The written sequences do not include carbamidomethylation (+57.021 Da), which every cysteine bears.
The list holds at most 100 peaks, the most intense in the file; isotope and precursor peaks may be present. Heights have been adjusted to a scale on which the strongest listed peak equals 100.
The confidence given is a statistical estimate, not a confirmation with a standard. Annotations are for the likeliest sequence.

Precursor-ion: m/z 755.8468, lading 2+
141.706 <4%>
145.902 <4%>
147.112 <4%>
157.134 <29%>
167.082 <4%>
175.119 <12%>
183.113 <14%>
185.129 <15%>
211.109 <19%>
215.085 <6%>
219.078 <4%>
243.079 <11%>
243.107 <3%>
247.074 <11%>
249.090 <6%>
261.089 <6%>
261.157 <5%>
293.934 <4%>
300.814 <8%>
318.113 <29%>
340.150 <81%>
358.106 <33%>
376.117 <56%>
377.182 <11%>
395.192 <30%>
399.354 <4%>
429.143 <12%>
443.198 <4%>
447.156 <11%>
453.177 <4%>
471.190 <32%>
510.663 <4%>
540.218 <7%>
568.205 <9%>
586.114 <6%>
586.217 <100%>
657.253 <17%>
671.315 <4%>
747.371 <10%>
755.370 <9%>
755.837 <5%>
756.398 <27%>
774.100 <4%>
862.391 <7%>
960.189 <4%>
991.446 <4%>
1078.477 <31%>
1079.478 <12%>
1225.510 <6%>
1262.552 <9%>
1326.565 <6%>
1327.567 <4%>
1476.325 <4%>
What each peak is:
* 175.119 = y1 +R
* 747.371 = y5
* 862.391 = y6 +D
* 991.446 = y7 +E
* 1078.477 = y8 +S
* 1225.510 = y9 +M(ox)
* 1326.565 = y10 +T
* 185.129 = b2 +AI
* 157.134 = a2
* 1079.478 = y8 13C
* 1327.567 = y10 13C
Peptide: AITM(ox)SEDEEWKR
Assignment confidence: firm
PTMs: oxidation on M4
Molecular formula: C63H99N17O24S
Precursor error: +1.4 ppm
Explained intensity: 18%
Bonds covered: 7 of 11
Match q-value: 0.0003
Source protein: Cytochrome P450 3A18 (Cyp3a18, Q64581)
Measured neutral mass: 1509.679 Da

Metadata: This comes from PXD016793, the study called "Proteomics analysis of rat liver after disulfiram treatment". The sample comes from Rattus norvegicus. The sample: strain: Sprague-Dawley; material: liver; treatment: none (standard diet alone); dose: 0 mg/kg body weight; medium: standard diet; time: 12 weeks. Proteolysis was carried out with trypsin. Fragment spectra were generated by HCD and measured on Q Exactive.